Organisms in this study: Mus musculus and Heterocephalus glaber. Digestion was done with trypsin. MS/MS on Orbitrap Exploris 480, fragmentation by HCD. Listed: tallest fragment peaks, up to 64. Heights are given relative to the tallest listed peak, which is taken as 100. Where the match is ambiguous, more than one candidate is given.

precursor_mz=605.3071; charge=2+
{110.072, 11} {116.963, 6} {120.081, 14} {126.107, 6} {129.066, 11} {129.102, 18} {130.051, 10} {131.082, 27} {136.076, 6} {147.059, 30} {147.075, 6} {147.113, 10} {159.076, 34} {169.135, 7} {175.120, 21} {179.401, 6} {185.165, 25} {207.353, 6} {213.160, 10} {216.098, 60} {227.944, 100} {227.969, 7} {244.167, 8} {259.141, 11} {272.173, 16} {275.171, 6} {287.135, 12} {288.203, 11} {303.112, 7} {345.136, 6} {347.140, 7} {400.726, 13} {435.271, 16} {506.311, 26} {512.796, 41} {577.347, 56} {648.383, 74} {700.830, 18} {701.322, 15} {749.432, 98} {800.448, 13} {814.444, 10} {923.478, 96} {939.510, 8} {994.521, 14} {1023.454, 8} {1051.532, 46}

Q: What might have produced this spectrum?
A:
  SAGAC(pam)TAAAFLR (90%)

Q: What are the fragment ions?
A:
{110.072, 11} [n/a] {116.963, 6} [n/a] {120.081, 14} [F immonium] {126.107, 6} [n/a] {129.066, 11} [int. AG] {129.102, 18} [n/a] {130.051, 10} [n/a] {131.082, 27} [a2] {136.076, 6} [n/a] {147.059, 30} [n/a] {147.075, 6} [n/a] {147.113, 10} [n/a] {159.076, 34} [b2] {169.135, 7} [n/a] {175.120, 21} [y1] {179.401, 6} [n/a] {185.165, 25} [n/a] {207.353, 6} [n/a] {213.160, 10} [n/a] {216.098, 60} [b3] {227.944, 100} [n/a] {227.969, 7} [n/a] {244.167, 8} [n/a] {259.141, 11} [a4] {272.173, 16} [n/a] {275.171, 6} [n/a] {287.135, 12} [b4] {288.203, 11} [y2] {303.112, 7} [int. GAC(pam)] {345.136, 6} [n/a] {347.140, 7} [int. AC(pam)T] {400.726, 13} [n/a] {435.271, 16} [y3] {506.311, 26} [y4] {512.796, 41} [n/a] {577.347, 56} [y5] {648.383, 74} [y6] {700.830, 18} [n/a] {701.322, 15} [n/a] {749.432, 98} [y7] {800.448, 13} [n/a] {814.444, 10} [n/a] {923.478, 96} [y8] {939.510, 8} [n/a] {994.521, 14} [y9] {1023.454, 8} [n/a] {1051.532, 46} [y10]

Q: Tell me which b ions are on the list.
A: b2, b3 and b4.

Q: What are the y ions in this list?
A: y1, y2, y3, y4, y5, y6, y7, y8, y9 and y10.

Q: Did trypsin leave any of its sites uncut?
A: No missed cleavages.

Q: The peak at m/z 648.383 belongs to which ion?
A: What appears at m/z 648.383 is y6, namely the last 6 residues (AAAFLR), charge 1+.